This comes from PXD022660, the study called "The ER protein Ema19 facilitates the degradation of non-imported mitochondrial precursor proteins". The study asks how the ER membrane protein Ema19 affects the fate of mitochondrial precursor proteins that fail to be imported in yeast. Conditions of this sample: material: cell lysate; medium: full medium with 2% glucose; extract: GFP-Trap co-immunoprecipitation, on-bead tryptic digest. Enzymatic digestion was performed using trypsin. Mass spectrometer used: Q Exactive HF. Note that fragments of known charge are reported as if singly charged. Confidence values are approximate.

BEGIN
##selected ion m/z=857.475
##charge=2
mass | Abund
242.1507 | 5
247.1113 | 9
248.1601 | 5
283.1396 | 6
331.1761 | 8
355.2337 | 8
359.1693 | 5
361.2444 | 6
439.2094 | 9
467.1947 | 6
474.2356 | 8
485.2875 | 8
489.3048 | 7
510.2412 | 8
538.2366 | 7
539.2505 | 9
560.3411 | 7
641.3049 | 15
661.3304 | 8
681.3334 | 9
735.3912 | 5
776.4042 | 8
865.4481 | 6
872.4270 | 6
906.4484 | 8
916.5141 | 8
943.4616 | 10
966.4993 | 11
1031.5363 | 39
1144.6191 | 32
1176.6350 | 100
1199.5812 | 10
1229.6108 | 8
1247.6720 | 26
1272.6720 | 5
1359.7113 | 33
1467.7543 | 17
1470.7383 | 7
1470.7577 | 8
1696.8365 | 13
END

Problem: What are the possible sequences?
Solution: LLQSQIDENLAQLTK (confidence 99%)

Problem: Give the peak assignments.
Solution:
- 248.1601: y2
- 355.2337: b3
- 361.2444: y3
- 489.3048: y4
- 560.3411: y5
- 916.5141: y8
- 1031.5363: y9
- 1144.6191: y10
- 1272.6720: y11
- 1359.7113: y12
- 1470.7383: y13-NH3

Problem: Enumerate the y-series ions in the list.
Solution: y2, y3, y4, y5, y8, y9, y10, y11 and y12.